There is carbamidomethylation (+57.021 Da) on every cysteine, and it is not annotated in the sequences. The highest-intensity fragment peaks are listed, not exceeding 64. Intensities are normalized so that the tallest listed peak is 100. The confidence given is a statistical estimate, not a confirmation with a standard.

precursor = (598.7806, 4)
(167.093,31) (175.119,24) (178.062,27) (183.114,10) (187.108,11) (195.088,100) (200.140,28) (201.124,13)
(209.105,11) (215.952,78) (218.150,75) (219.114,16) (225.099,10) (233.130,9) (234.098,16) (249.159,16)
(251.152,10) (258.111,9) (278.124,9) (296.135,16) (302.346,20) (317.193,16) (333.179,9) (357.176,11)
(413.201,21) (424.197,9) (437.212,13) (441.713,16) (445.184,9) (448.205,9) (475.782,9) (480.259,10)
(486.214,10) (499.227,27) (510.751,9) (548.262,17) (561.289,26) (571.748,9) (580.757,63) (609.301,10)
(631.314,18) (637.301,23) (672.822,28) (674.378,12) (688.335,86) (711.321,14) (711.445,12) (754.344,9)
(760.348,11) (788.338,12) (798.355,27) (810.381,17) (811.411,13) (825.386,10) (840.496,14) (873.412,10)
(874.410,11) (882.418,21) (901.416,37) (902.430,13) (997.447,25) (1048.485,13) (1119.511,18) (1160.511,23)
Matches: {"LGNSHSTGFFAIYDGHGGQEAAR": "99%"}
Molecular formula: C104H150N32O34
Mass error: -2.5 ppm
Explained intensity: 38%
Backbone bonds with an ion: 13 of 22
Protein match: Putative Ser/Thr phosphatase 2C (QR46_1525, A0A132NWM8)
Location: 83-105
Interpreted peaks:
(167.093,31)(?) (175.119,24)(y1) (178.062,27)(?) (183.114,10)(?) (187.108,11)(?) (195.088,100)(?) (200.140,28)(?) (201.124,13)(?)
(209.105,11)(?) (215.952,78)(?) (218.150,75)(?) (219.114,16)(?) (225.099,10)(?) (233.130,9)(?) (234.098,16)(?) (249.159,16)(?)
(251.152,10)(?) (258.111,9)(?) (278.124,9)(?) (296.135,16)(?) (302.346,20)(?) (317.193,16)(y3) (333.179,9)(?) (357.176,11)(?)
(413.201,21)(y8++) (424.197,9)(?) (437.212,13)(?) (441.713,16)(y9++) (445.184,9)(?) (448.205,9)(?) (475.782,9)(?) (480.259,10)(?)
(486.214,10)(?) (499.227,27)(y10++) (510.751,9)(?) (548.262,17)(?) (561.289,26)(?) (571.748,9)(y11-H2O++) (580.757,63)(y11++) (609.301,10)(?)
(631.314,18)(y6) (637.301,23)(y12++) (672.822,28)(y13++) (674.378,12)(?) (688.335,86)(y7) (711.321,14)(?) (711.445,12)(?) (754.344,9)(b8)
(760.348,11)(y22+++) (788.338,12)(?) (798.355,27)(?) (810.381,17)(?) (811.411,13)(?) (825.386,10)(y8) (840.496,14)(?) (873.412,10)(?)
(874.410,11)(?) (882.418,21)(y9) (901.416,37)(b9) (902.430,13)(?) (997.447,25)(y10) (1048.485,13)(b10) (1119.511,18)(b11) (1160.511,23)(y11)

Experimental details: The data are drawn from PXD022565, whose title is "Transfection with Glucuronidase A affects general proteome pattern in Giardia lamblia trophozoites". The sample was obtained from Giardia duodenalis assemblage B. Sample conditions: strain: WBC6; material: trophozoites; genotype: wild type (untransfected); medium: modified TYI-S-33. Peptides were generated by digestion with trypsin. Acquisition: HCD on Q Exactive HF.